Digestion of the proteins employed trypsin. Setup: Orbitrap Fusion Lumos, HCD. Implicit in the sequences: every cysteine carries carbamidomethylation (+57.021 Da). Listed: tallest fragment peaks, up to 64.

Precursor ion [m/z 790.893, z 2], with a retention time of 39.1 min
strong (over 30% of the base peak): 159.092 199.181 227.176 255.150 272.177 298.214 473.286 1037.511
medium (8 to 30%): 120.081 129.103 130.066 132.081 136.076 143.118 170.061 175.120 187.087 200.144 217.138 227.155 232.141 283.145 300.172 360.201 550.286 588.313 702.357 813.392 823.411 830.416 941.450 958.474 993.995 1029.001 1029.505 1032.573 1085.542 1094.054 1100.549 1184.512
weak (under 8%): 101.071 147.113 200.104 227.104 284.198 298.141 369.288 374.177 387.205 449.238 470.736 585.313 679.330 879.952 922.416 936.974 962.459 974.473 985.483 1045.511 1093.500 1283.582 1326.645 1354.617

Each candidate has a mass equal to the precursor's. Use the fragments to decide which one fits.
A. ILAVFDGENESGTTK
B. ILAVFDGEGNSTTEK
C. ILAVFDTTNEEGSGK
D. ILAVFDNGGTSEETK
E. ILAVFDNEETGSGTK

Which one? E, ILAVFDNEETGSGTK. b and y ions that find a matching peak: 7 for A, 8 for B, 7 for C, 7 for D and 10 for E.

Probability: 0.99
Labelled peaks: 147.113: y1, 449.238: y5, 550.286: y6, 679.330: y7, 922.416: y9, 1184.512: y11, 1283.582: y12, 1354.617: y13, 227.176: b2, 298.214: b3, 129.103: y1-H2O, 199.181: a2, 120.081: Imm-F
Probable second peptide in the scan: WLSNNIRYPEAAQQNDIQGR, charge 3, m/z 791.73; its peaks: 175.120: y1, 232.141: y2, 300.172: b2, 360.201: y3, 387.205: b3, 473.286: y4, 588.313: y5, 702.357: y6, 830.416: y7, 958.474: y8, 1100.549: y10, 1326.645: y12